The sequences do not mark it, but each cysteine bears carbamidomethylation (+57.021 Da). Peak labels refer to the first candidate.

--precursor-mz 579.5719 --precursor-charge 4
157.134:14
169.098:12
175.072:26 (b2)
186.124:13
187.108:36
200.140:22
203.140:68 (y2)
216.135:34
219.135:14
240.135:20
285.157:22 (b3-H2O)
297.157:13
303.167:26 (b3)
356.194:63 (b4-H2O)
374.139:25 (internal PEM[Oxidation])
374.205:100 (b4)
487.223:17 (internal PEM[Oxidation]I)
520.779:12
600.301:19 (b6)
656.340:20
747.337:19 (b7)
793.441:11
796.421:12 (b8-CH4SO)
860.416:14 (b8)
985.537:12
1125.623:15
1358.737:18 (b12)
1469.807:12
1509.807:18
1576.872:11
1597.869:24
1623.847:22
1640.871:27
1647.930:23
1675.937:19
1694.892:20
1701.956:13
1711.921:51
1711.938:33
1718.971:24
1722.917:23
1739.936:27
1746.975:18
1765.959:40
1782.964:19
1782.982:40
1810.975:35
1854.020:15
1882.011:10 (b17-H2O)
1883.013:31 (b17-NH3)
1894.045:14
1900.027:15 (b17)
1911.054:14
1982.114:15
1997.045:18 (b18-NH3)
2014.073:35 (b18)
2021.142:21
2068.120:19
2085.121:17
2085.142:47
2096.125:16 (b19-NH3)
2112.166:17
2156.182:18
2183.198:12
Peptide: SSKAPEM[Oxidation]IKIEKVGEKQNVAL
Certainty: near certain
Share of listed intensity explained: 37%
Bonds covered: 10 of 20
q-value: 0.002
Protein: Probable enoyl-CoA hydratase, mitochondrial (ech-6, P34559)
Species: Caenorhabditis elegans
Order taken from the database: P5-E6, K9-K12, V13-Q17, A20-L21

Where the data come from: The sample is from Caenorhabditis elegans. The sample: strain: syp-4::ha(ie29); gfp::cosa-1(meIs8); genotype: HA-tagged SYP-4, GFP-tagged COSA-1; material: meiotic nuclei from germline; time: young adult (48 hours after L1); medium: peptone-enriched nematode growth medium with E. coli OP50; treatment: bait: anti-HA antibody (SYP-4::HA); extract: anti-HA immunoprecipitation, in-gel digestion. Enzyme used for proteolysis: chymotrypsin.